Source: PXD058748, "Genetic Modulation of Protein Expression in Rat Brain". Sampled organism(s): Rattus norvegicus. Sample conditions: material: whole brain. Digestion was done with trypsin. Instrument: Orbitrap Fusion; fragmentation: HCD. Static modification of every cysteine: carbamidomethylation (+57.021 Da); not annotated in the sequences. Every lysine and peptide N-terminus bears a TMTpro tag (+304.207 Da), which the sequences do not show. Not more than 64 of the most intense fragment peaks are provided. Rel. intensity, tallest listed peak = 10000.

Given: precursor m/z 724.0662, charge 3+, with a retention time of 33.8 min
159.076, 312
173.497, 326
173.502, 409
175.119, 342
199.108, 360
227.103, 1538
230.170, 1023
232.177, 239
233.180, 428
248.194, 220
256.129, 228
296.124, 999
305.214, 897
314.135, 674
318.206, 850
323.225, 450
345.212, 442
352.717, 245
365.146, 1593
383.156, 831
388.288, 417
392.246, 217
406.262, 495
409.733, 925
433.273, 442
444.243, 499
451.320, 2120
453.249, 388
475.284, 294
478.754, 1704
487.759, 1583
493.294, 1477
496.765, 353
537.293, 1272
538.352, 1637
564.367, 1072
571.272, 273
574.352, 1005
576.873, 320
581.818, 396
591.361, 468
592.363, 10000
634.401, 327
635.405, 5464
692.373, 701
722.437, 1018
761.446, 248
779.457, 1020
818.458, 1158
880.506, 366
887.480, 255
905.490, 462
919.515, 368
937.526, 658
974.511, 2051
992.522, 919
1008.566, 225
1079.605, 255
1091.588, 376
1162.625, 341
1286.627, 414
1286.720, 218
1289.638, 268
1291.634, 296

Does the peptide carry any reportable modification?
No, nothing to report.

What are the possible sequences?
TSVPESSVAAGTGSPSK
Conf.: very strong, 99%
Other possibilities: none

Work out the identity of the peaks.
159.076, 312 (internal-GT)
173.497, 326 (unassigned)
173.502, 409 (unassigned)
175.119, 342 (unassigned)
199.108, 360 (internal-PE-CO)
227.103, 1538 (internal-PE)
230.170, 1023 (unassigned)
232.177, 239 (unassigned)
233.180, 428 (unassigned)
248.194, 220 (unassigned)
256.129, 228 (unassigned)
296.124, 999 (internal-PES-H2O)
305.214, 897 (intact tag)
314.135, 674 (internal-PES)
318.206, 850 (y3^2)
323.225, 450 (unassigned)
345.212, 442 (unassigned)
352.717, 245 (y4-H2O^2)
365.146, 1593 (unassigned)
383.156, 831 (unassigned)
388.288, 417 (unassigned)
392.246, 217 (unassigned)
406.262, 495 (b1)
409.733, 925 (unassigned)
433.273, 442 (unassigned)
444.243, 499 (unassigned)
451.320, 2120 (y1)
453.249, 388 (unassigned)
475.284, 294 (b2-H2O)
478.754, 1704 (unassigned)
487.759, 1583 (unassigned)
493.294, 1477 (b2)
496.765, 353 (unassigned)
537.293, 1272 (unassigned)
538.352, 1637 (y2)
564.367, 1072 (a3)
571.272, 273 (internal-PESSVA)
574.352, 1005 (b3-H2O)
576.873, 320 (unassigned)
581.818, 396 (unassigned)
591.361, 468 (unassigned)
592.363, 10000 (b3)
634.401, 327 (unassigned)
635.405, 5464 (y3)
692.373, 701 (unassigned)
722.437, 1018 (y4)
761.446, 248 (y5-H2O)
779.457, 1020 (y5)
818.458, 1158 (b5)
880.506, 366 (y6)
887.480, 255 (b6-H2O)
905.490, 462 (b6)
919.515, 368 (y7-H2O)
937.526, 658 (y7)
974.511, 2051 (b7-H2O)
992.522, 919 (b7)
1008.566, 225 (y8)
1079.605, 255 (y9)
1091.588, 376 (b8)
1162.625, 341 (b9)
1286.627, 414 (unassigned)
1286.720, 218 (unassigned)
1289.638, 268 (unassigned)
1291.634, 296 (unassigned)

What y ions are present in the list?
y1, y2, y3, y4, y5, y6, y7, y8 and y9.

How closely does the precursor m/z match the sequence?
Expected m/z 724.0664; deviation -0.3 ppm.

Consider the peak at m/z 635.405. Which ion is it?
Ion: y3. m/z: 635.405. Corresponds to the last 3 residues (PSK), charge 1+.

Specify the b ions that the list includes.
b1, b2, b3, b5, b6, b7, b8 and b9.